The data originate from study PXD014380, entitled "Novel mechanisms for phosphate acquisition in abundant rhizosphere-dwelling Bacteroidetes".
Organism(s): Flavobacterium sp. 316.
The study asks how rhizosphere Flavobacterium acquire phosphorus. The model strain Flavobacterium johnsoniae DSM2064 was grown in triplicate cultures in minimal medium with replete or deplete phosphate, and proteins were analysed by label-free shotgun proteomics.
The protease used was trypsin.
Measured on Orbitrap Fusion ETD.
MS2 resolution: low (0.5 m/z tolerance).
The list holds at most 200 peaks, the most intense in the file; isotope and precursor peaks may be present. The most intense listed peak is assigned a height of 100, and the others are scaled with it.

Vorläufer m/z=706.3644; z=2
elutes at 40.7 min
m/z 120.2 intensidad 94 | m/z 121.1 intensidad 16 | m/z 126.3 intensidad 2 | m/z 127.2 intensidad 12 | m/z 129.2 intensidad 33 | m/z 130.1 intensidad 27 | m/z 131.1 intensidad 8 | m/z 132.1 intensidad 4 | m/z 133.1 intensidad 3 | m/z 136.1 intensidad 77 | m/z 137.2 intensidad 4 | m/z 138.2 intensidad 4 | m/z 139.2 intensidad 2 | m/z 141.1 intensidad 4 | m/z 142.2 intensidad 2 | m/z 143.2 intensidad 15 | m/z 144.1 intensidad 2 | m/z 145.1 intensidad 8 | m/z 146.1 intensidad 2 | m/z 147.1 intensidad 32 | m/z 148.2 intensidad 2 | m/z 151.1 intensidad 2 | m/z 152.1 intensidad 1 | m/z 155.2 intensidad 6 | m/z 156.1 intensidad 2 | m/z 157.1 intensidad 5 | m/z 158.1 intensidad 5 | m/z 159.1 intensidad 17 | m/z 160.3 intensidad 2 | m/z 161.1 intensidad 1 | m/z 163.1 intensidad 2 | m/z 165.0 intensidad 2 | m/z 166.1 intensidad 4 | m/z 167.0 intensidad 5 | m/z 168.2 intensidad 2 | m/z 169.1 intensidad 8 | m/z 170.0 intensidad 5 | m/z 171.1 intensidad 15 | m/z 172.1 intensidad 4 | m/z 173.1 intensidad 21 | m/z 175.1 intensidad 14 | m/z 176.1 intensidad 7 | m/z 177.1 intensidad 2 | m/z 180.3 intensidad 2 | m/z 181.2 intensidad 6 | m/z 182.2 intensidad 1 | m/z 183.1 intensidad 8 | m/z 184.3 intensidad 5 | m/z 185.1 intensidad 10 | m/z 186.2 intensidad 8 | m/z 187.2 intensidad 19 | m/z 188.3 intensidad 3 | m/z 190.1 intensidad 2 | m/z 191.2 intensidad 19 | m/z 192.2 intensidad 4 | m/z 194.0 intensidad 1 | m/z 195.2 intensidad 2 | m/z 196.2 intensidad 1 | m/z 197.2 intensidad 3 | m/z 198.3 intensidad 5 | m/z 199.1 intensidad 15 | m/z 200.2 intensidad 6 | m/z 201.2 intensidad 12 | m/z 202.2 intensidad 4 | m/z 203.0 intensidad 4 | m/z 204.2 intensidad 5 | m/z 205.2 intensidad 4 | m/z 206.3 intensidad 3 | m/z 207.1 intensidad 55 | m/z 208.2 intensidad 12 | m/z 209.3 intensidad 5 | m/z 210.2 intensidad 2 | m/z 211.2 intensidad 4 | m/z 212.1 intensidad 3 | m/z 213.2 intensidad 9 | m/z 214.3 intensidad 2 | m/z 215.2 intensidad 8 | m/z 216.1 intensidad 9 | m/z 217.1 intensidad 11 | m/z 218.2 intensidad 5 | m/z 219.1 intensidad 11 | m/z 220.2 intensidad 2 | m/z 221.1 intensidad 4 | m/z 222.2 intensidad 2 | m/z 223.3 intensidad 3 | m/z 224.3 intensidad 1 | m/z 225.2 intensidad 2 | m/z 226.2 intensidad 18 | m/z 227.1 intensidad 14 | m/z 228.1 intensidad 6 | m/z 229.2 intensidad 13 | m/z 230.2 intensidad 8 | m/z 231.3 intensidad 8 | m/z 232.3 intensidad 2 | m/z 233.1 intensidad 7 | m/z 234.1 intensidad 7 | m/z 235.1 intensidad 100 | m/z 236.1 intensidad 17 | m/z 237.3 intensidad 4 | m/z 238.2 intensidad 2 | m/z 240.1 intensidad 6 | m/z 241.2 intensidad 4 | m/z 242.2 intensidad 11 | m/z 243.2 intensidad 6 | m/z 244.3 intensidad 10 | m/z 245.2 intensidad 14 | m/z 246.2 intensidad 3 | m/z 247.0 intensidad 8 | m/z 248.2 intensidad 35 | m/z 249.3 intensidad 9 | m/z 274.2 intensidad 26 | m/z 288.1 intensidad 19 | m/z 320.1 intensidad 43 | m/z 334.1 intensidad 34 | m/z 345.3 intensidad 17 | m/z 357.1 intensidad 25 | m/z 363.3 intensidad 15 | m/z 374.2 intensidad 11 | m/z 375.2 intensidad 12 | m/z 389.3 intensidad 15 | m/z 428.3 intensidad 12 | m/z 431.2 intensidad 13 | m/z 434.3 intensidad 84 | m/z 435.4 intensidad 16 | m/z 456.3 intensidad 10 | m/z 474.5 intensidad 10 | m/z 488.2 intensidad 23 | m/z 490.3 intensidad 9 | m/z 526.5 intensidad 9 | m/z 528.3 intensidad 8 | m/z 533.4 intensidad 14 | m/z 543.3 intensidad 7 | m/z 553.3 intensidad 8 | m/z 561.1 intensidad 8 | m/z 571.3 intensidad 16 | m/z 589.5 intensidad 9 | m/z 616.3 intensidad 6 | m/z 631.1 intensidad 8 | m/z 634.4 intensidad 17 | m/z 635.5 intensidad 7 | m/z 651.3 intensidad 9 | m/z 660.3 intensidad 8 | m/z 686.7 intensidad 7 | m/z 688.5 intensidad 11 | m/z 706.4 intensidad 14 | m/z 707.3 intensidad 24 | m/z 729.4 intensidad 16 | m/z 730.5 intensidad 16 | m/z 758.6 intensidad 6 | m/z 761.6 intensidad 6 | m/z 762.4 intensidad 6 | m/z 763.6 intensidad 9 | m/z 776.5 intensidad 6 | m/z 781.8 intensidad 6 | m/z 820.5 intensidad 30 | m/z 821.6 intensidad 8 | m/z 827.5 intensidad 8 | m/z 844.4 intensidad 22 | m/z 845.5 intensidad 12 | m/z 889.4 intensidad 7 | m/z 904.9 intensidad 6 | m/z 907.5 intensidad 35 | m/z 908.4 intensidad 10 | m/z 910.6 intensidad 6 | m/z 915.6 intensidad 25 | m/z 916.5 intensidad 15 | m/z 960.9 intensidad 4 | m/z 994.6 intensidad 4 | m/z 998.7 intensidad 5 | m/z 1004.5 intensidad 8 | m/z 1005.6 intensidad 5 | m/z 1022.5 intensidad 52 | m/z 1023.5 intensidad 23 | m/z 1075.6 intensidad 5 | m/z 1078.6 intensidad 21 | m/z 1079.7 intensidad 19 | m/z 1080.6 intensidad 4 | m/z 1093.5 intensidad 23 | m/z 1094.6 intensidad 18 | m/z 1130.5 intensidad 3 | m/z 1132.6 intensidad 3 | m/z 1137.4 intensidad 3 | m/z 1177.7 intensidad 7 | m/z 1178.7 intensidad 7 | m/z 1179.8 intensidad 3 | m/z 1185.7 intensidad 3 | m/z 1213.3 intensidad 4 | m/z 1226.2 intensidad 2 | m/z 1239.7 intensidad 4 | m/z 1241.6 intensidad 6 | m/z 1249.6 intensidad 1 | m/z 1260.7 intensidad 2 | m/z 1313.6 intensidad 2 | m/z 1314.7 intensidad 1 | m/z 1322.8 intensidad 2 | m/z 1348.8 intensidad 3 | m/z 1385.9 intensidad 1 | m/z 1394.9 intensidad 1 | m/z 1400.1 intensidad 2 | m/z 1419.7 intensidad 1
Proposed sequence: YAVYADLQGGNIK (confidence 0.99)
Molecular formula: C64H98N16O20
Precursor error: -0.1 ppm
Share of listed intensity explained: 21%
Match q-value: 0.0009
Measured neutral mass: 1410.714 Da
Order not shown by the fragments: Y1-A2, N11-I12
Interpreted peaks:
129.2  y1-H2O
147.1  y1
207.1  a2
217.1  b2-H2O
235.1  b2
242.2  y2-H2O
334.1  b3
374.2  y3
431.2  y4
488.2  y5
589.5  y11 2+
616.3  y6
729.4  y7
827.5  y8-NH3
844.4  y8
845.5  y8 M+1
915.6  y9
916.5  y9 M+1
1078.6  y10
1177.7  y11